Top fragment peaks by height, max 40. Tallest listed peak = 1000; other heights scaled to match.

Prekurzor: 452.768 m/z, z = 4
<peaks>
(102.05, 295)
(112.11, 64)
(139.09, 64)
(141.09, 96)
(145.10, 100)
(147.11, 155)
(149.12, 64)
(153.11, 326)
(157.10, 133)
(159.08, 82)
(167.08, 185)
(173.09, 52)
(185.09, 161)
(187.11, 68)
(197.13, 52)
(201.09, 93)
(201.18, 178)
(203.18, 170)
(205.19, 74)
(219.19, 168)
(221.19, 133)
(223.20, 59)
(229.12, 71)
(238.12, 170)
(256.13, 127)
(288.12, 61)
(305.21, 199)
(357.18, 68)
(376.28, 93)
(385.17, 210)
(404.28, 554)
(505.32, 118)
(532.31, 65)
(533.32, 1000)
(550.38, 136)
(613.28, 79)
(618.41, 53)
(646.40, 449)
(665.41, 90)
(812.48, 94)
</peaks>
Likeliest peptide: [+304.2054]-VELPSAELDVK[+304.2054] (confidence 0.99)
PTMs: an iTRAQ 8-plex tag on the N-terminus and an iTRAQ 8-plex tag on K11
Calculated mass: 1807.0552 Da
From protein: AHNAK nucleoprotein 2 (AHNAK2, A0A452EAM6)
Taxon: Capra hircus
Order not fixed by the main ion series: P4-L8, V10-K11
Peaks accounted for: 102.05 is imm. E, 157.10 is PS-CO internal, 167.08 is PS-H2O internal, 173.09 is AE-CO internal, 185.09 is PS internal, 201.09 is AE internal, 229.12 is LD internal, 238.12 is PSA-H2O internal, 256.13 is PSA internal, 288.12 is SAE internal, 376.28 is a1, 385.17 is PSAE internal, 404.28 is b1, 505.32 is a2, 533.32 is b2, 550.38 is y2, 613.28 is PSAELD internal, 618.41 is a3, 646.40 is b3, 665.41 is y3, 812.48 is b5-H2O

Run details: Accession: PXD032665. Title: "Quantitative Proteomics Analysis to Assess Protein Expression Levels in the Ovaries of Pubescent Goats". Sample: Capra hircus. Sample details: strain: Anhui white goat; material: ovary; itraq mix: prepubertal and pubertal ovaries. Proteolytic enzyme: trypsin. Which instrument? Q Exactive HF.